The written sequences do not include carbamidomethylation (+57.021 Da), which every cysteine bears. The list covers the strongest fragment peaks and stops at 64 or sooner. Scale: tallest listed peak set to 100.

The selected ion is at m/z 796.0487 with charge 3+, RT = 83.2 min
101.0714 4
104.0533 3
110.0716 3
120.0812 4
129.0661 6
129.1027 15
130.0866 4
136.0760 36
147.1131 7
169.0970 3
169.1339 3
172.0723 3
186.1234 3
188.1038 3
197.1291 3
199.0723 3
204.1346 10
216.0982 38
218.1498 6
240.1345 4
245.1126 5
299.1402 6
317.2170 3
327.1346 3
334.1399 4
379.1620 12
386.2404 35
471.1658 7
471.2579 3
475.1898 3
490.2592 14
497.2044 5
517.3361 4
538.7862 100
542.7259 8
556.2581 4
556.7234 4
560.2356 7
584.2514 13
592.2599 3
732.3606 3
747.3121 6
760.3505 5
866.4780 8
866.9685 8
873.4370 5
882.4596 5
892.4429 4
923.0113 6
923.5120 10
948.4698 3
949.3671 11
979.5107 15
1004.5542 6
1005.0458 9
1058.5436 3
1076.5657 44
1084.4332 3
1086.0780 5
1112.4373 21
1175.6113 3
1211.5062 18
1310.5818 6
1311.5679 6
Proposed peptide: MDSHIYSDYVVPPSYDSLLGK
Certainty: firm, 99%
Mods: none
Chemical formula: C108H160N24O35S
Precursor mass error: +1.8 ppm
Observed mass: 2385.124 Da
Order not fixed by the main ion series: M1-H4, S7-D8, S14-D16, S17-L18
Ions assigned: 104.0533 imm(M) | 110.0716 imm(H) | 129.1027 y1-H2O | 130.0866 y1-NH3 | 136.0760 imm(Y) | 147.1131 y1 | 169.1339 int. VP-CO | 186.1234 y2-H2O | 197.1291 int. VP | 204.1346 y2 | 317.2170 y3 | 471.1658 b4 | 475.1898 b8^2 | 490.2592 y9^2 | 517.3361 y5 | 538.7862 y10^2 | 556.2581 a5 | 556.7234 b9^2 | 560.2356 int. PPSYD | 584.2514 b5 | 747.3121 b6 | 882.4596 y8 | 949.3671 b8 | 979.5107 y9 | 1058.5436 y10-H2O | 1076.5657 y10 | 1112.4373 b9 | 1211.5062 b10 | 1310.5818 b11

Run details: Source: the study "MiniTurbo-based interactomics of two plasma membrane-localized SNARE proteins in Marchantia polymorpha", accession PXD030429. The sample analysed here came from Marchantia polymorpha. The digestion used trypsin. Spectra from Q Exactive, fragmentation method HCD.